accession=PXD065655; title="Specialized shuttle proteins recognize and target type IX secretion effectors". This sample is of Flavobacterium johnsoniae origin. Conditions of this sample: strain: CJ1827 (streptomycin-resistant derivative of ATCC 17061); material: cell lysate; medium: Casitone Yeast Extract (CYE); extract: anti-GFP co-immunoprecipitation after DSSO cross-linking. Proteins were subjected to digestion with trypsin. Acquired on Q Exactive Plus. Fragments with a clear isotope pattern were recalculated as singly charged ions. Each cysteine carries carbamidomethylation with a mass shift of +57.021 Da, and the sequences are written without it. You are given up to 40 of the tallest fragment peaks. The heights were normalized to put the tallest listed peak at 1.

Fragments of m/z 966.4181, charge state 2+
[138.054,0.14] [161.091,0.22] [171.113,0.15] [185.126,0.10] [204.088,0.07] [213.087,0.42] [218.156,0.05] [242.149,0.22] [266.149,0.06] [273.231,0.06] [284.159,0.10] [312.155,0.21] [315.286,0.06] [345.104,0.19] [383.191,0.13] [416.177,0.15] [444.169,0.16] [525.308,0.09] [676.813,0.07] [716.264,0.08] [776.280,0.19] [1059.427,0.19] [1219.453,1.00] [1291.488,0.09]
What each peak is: y2 +AA at 161.091, b4 at 345.104, b5 +V at 444.169, b11 at 1059.427, b12 +C at 1219.453, b14(2+) +PD at 716.264, a5 at 416.177, internal VA at 171.113, internal LA at 185.126, internal PD at 213.087, internal AGL at 242.149, internal PDV at 312.155, internal PDVA at 383.191
Candidates:
  DGDGVADKDDACPDVAGLAA [90%]
PTMs: only the fixed ones | Elemental formula: C77H122N22O34S | Theoretical neutral mass: 1930.8215 Da | Share of listed intensity explained: 76% | Bonds covered: 6 of 19 | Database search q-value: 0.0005 | Measured neutral mass: 1930.822 Da | Termini: one end was not made by the enzyme | Order not fixed by the main ion series: D1-G4, A6-A11, P13-D14, V15-L18